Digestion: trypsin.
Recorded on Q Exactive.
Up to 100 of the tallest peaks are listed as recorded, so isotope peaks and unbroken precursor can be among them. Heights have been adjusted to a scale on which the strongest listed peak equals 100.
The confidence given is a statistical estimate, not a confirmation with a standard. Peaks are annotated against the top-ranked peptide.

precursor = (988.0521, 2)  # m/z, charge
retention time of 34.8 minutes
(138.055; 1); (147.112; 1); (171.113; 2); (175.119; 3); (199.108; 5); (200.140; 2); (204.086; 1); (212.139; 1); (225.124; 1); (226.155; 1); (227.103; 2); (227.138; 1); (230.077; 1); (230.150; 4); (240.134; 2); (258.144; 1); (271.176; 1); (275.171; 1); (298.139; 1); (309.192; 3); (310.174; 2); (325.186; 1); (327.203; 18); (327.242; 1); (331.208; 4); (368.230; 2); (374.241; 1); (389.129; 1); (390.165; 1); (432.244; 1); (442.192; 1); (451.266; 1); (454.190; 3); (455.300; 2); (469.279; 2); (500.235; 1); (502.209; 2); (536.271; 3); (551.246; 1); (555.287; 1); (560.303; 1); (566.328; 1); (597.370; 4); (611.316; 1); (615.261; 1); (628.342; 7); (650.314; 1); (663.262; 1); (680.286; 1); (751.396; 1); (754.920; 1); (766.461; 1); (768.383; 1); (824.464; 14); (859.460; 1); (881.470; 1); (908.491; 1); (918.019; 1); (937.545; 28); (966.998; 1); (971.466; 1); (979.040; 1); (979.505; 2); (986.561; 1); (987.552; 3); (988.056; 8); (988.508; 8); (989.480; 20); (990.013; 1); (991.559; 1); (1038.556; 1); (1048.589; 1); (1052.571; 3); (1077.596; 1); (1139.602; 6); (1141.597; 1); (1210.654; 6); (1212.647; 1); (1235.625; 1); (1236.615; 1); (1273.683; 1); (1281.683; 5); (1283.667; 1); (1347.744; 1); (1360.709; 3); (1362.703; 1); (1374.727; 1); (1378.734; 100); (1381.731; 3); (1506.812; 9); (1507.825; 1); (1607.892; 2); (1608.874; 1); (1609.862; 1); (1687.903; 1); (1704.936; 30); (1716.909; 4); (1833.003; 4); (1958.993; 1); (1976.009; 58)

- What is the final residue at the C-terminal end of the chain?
  That is arginine (R).

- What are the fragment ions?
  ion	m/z
PT-CO internal	171.113
y1	175.119
PT internal	199.108
AK internal	200.140
TK-H2O internal	212.139
KP internal	226.155
TK internal	230.150
PAA internal	240.134
b3	271.176
PAE internal	298.139
KPT-H2O internal	309.192
KPT internal	327.203
y3	331.208
b4	368.230
PAASD internal	442.192
b5-H2O	451.266
KPTK internal	455.300
b5	469.279
PTKPAA internal	566.328
b6	597.370
y6-NH3	611.316
y6	628.342
y8	824.464
y18-NH3 2+	908.491
y9	937.545
parent-H2O 2+	979.040
parent 2+	988.056
b11	1038.556
y10	1052.571
y11	1139.602
y12	1210.654
y13	1281.683
b14	1347.744
y14-H2O	1360.709
y14	1378.734
y15	1506.812
y15 13C	1507.825
y16	1607.892
y17-NH3	1687.903
y17	1704.936
y18	1833.003

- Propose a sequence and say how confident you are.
  AAKPTKPAASDLPVPAEGVR, 0.99

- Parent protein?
  Caldesmon 1 (CALD1, A0AC11AMB6), residues 681 to 700; number of other genes with the same peptide: 1.

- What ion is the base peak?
  The ion y14 accounts for m/z 1378.734: the last 14 residues (PAASDLPVPAEGVR), charge 1+.